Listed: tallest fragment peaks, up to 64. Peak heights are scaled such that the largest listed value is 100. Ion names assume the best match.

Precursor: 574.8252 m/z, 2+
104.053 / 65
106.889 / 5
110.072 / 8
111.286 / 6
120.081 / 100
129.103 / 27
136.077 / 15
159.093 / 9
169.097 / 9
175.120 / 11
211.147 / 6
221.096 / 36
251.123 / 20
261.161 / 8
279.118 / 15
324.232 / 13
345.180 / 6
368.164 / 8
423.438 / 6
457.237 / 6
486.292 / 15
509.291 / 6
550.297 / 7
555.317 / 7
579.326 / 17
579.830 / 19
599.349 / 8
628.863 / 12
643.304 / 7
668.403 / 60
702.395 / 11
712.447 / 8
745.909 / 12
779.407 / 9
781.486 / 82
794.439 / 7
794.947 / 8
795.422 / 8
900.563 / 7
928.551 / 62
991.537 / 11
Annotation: 221.096 [y2+ +MA], 368.164 [y3+ +F], 345.180 [b3+ +KSE], 555.317 [b5+ +PI], 668.403 [b6+ +I], 781.486 [b7+ +I], 928.551 [b8+ +F], 900.563 [a8+], 211.147 [internal PI], 251.123 [internal FM-CO], 261.161 [internal IF], 279.118 [internal FM], 324.232 [internal PII], 104.053 [imm M], 120.081 [imm F]
Peptide: KSEPIIIFMA - 0.99
Formula: C54H89N11O14S | Cleavages seen: 5 of 9 | Residues whose order the peaks leave open: K1-E3, P4-I5, M9-A10

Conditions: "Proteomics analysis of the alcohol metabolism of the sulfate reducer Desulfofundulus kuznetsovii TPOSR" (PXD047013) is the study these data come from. Species sampled: Desulfofundulus sp. TPOSR. Digestion was done with trypsin. Spectra from Orbitrap Exploris 480, fragmentation method HCD.